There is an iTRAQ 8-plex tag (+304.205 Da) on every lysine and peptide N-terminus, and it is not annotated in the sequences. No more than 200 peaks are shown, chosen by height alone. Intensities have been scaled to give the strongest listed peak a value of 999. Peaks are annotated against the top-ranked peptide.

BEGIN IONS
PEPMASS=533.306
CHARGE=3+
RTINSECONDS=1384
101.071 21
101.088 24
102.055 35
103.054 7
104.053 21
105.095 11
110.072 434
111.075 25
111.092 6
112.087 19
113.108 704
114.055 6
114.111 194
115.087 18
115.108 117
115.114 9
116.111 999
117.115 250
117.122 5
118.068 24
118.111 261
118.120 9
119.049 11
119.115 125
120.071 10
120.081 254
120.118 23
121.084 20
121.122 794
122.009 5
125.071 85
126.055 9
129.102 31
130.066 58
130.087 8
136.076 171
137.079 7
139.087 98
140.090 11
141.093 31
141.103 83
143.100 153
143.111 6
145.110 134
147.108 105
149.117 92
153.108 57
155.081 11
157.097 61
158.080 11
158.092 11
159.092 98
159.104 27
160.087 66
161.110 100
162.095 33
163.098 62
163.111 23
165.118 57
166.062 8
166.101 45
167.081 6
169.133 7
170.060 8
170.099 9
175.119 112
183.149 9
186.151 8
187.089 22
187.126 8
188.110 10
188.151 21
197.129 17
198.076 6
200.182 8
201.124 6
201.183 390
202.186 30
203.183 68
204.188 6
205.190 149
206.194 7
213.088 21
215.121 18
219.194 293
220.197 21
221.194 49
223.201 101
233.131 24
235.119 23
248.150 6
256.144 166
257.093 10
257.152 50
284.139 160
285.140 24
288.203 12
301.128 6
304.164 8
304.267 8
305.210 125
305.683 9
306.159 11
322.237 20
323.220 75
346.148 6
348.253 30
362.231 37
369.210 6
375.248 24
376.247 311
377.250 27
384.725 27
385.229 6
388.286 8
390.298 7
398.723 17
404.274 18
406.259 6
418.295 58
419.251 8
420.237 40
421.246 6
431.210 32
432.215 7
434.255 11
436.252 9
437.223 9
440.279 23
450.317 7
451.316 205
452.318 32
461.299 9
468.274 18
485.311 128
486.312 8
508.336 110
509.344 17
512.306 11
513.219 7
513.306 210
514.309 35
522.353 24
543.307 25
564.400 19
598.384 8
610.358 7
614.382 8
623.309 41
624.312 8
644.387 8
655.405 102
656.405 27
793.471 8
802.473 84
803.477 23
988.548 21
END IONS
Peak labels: 451.32 is y1, 508.34 is y2, 655.41 is y3, 802.47 is y4, 988.55 is y5, 543.31 is y6^2, 376.25 is b1, 513.31 is b2, 610.36 is b3, 305.68 is b3^2, 398.72 is b4^2, 248.15 is b2-H2O^2, 348.25 is a1, 485.31 is a2, 110.07 is imm. H, 159.09 is imm. W, 305.21 is tag ion, 113.11 is tag reporter, 114.11 is tag reporter, 115.11 is tag reporter, 115.11 is tag reporter, 116.11 is tag reporter, 117.12 is tag reporter, 117.12 is tag reporter, 118.11 is tag reporter, 118.12 is tag reporter, 119.12 is tag reporter, 120.12 is tag reporter, 121.12 is tag reporter, 111.08 is imm. H M+1, 377.25 is b1 M+1, 452.32 is y1 M+1, 486.31 is a2 M+1, 509.34 is y2 M+1, 514.31 is b2 M+1, 656.41 is y3 M+1, 803.48 is y4 M+1
ID: AHPWFFGK
Confidence: 0.99
Other candidates: none
Modified residues: only the fixed ones | Chemical formula: C65[13C]14H112N18[15N]2O15 | Monoisotopic mass: 1596.9026 Da | Backbone bonds with an ion: 7 of 7 | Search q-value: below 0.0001 | Protein match: Growth factor receptor-bound protein 2b (A0A3Q1G2B2) | Protein positions: 57-64 | Neutral mass: 1596.896 Da | Order taken from the database: none

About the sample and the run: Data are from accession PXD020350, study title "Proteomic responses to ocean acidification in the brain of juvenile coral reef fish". The sample was obtained from Acanthochromis polyacanthus. Sample conditions: material: whole brain; time: juvenile, 5 weeks old; extract: protein, tryptic peptides, SCX fractionated; mixed channels: control and elevated CO2 (short-term, long-term, inter-generational) for sensitive and tolerant parental phenotypes. The peptides come from proteins digested with trypsin. Source instrument: Q Exactive HF.